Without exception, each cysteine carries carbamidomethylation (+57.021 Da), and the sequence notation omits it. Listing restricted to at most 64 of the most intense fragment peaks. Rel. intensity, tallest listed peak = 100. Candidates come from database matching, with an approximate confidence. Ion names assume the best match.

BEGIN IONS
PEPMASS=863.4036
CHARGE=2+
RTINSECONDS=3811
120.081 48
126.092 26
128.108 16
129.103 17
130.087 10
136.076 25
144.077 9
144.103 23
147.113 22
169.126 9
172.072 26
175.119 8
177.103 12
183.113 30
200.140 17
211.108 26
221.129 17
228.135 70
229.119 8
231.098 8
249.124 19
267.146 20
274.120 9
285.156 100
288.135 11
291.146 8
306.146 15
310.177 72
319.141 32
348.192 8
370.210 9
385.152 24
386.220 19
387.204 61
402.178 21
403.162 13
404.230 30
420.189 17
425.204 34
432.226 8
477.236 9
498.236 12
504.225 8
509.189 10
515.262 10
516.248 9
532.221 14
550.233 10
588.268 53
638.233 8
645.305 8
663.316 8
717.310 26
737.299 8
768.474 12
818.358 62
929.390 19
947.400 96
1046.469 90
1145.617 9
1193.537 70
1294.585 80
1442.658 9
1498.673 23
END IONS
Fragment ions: y1 (147.11) | y2 (310.18) | y3 (425.20) | y4 (588.27) | y5 (717.31) | y6 (818.36) | y7 (947.40) | y8 (1046.47) | y9 (1193.54) | y10 (1294.59) | y12 (1498.67) | b2 (228.14) | b3 (285.16) | b4 (432.23) | y1-H2O (129.10) | y1-NH3 (130.09) | y7-H2O (929.39) | b2-NH3 (211.11) | b3-H2O (267.15) | b5-H2O (515.26) | b5-NH3 (516.25) | b6-NH3 (663.32) | a2 (200.14) | a4 (404.23) | internal-NG-CO (144.08) | internal-NG (172.07) | internal-FT-CO (221.13) | internal-VE (229.12) | internal-ET (231.10) | internal-FT (249.12) | internal-GFT-H2O (288.14) | internal-GFT (306.15) | internal-NGF (319.14) | internal-TFV (348.19) | internal-NGFT (420.19) | internal-TFVE (477.24) | internal-TQ[+0.9840]YD (509.19) | immonium F (120.08) | immonium Y (136.08)
Assignment: INGFTFVETQ[+0.9840]YDYK
Confidence in the match: 99%
Mods: deamidation on Q10 | Monoisotopic mass: 1724.7934 Da | Precursor error: -0.4 ppm | Backbone bonds with an ion: 12 of 13 | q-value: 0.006 | Order taken from the database: I1-N2

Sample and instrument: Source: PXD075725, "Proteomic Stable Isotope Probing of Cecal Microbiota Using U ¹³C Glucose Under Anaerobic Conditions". Recorded for this sample: organism: mouse cecal microbiota; treatment: 100% U-13C glucose labelling; medium: deoxygenated M9 medium with 0.3 g/L sodium thioglycolate; setting: anaerobic incubation. Digested with trypsin. The spectra come from Orbitrap Fusion Lumos, and fragmentation was by HCD.